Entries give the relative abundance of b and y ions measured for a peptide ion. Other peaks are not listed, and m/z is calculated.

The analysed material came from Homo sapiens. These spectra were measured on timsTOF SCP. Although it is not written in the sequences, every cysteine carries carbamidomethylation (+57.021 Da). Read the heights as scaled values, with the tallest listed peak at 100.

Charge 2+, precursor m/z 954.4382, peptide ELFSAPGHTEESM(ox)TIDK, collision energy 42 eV
#1 1360.605 36 "y12+"
#2 1198.537 68 "b11+"
#3 839.405 63 "b8+"
#4 839.382 44 "y7+"
#5 710.339 56 "y6+"
#6 702.346 26 "b7+"
#7 548.271 88 "b5+"
#8 477.234 70 "b4+"
#9 476.271 100 "y4+"
#10 375.224 50 "y3+"
#11 262.140 89 "y2+"

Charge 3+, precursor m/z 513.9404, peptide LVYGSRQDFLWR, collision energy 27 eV
#1 736.378 4 "y5+"
#2 713.865 29 "y11++"
#3 664.331 100 "y10++"
#4 621.351 12 "y4+"
#5 582.799 38 "y9++"
#6 361.198 23 "y2+"

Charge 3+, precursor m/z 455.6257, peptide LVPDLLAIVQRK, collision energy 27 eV
#1 940.630 37 "y8+"
#2 827.546 95 "y7+"
#3 714.462 62 "y6+"
#4 643.425 99 "y5+"
#5 576.859 87 "y10++"
#6 538.324 8 "b5+"
#7 530.341 48 "y4+"
#8 431.272 100 "y3+"
#9 303.214 64 "y2+"